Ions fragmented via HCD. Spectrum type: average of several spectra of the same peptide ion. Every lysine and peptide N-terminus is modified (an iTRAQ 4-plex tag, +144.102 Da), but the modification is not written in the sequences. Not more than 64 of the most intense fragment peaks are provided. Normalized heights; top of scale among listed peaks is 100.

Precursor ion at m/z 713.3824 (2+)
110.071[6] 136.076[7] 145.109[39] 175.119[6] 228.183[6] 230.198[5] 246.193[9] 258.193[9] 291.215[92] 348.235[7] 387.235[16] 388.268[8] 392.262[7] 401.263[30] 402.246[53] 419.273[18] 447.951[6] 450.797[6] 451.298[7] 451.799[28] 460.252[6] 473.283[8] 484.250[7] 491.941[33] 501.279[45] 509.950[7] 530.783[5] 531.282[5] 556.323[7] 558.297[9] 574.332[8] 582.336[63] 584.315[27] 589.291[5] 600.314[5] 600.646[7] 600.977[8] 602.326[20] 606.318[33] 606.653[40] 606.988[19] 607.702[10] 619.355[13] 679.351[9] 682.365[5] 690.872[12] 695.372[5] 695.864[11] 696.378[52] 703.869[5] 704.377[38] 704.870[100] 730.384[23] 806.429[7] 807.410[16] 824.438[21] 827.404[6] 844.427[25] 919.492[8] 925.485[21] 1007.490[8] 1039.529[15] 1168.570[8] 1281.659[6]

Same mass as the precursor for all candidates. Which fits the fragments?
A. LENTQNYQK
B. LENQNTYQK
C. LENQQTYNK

A: LENTQNYQK. b and y ions matched in the spectrum: 15 for A, 11 for B and 7 for C.

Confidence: 0.99
Identified fragments: [(136.076, "imm Y"), (145.109, "whole tag"), (230.198, "a1"), (258.193, "b1"), (291.215, "y1"), (387.235, "b2"), (401.263, "y2-H2O"), (402.246, "y2-NH3"), (419.273, "y2"), (473.283, "a3"), (484.250, "b3-NH3"), (501.279, "b3"), (574.332, "a4"), (582.336, "y3"), (584.315, "b4-H2O"), (602.326, "b4"), (679.351, "y4-NH3"), (696.378, "y4"), (704.377, "precursor-H2O^2+"), (704.870, "precursor-NH3^2+"), (730.384, "b5"), (807.410, "y5-NH3"), (824.438, "y5"), (827.404, "b6-NH3"), (844.427, "b6"), (925.485, "y6"), (1007.490, "b7"), (1039.529, "y7"), (1168.570, "y8")]